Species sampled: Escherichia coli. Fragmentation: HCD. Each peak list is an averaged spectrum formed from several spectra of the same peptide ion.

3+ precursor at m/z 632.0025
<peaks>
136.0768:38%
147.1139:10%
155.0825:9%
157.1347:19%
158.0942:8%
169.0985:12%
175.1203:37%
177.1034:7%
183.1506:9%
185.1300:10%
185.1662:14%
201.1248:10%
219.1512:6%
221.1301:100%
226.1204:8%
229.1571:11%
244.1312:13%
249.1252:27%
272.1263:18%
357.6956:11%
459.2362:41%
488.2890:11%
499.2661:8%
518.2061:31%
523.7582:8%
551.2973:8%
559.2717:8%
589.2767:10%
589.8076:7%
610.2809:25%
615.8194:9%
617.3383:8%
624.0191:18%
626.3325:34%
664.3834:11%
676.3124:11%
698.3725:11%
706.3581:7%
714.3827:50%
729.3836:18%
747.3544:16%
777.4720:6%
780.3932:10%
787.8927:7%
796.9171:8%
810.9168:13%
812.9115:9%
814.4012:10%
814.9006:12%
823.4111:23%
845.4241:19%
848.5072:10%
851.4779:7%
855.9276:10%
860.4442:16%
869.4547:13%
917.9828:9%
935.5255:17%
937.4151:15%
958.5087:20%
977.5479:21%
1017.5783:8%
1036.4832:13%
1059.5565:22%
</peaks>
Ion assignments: 175.1203: y1+; 551.2973: y4+; 664.3834: y5+; 777.4720: y6+; 848.5072: y7+; 977.5479: y8+; 698.3725: y11++; 812.9115: y14++; 869.4547: y15++; 499.2661: b5+; 459.2362: b8++; 523.7582: b9++; 559.2717: b10++; 615.8194: b11++; 729.3836: b13++; 810.9168: b14++; 860.4442: b15++; 158.0942: y1-NH3+; 626.3325: precursor-NH3+++; 136.0768: imm(Y)
What it could be: {"RIGGDRFDEAIINYVR": "high"}
Mods: none; Cleavages seen: 11 of 15; Source protein: Cell shape-determining protein MreB (mreB, P0A9X4); Order not fixed by the main ion series: G3-D5, R6-D8